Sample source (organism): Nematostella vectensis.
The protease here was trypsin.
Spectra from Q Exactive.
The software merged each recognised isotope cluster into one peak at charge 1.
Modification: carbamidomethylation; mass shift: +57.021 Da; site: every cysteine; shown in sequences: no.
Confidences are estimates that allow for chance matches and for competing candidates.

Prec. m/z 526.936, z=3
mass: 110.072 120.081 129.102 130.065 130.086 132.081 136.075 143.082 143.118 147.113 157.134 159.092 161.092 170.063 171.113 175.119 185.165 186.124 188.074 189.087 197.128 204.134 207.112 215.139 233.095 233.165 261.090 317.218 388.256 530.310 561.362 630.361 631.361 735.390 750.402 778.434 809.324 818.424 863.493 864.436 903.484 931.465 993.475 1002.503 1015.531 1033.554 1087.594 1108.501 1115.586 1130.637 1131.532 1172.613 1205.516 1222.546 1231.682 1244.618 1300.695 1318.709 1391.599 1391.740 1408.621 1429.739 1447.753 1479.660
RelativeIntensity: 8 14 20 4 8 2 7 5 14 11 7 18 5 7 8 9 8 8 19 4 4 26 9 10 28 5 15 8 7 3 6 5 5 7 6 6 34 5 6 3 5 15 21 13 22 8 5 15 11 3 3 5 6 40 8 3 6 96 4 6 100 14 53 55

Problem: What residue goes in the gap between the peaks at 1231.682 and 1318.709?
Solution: The gap equals 87.027 and corresponds to serine (S), which has a residue mass of 87.032.

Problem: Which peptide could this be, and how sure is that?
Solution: MESTARPAAFEALGK (99%)

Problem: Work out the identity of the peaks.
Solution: y1 = 147.113, y2 = 204.134, y3 = 317.218, y4 = 388.256, y9 = 903.484, y11 = 1130.637, y12 = 1231.682, y13 = 1318.709, y14 = 1447.753, b2 = 261.090, y1-H2O = 129.102, y1-NH3 = 130.086, y2-H2O = 186.124, y13-H2O = 1300.695, y14-H2O = 1429.739, a2 = 233.095, imm. F = 120.081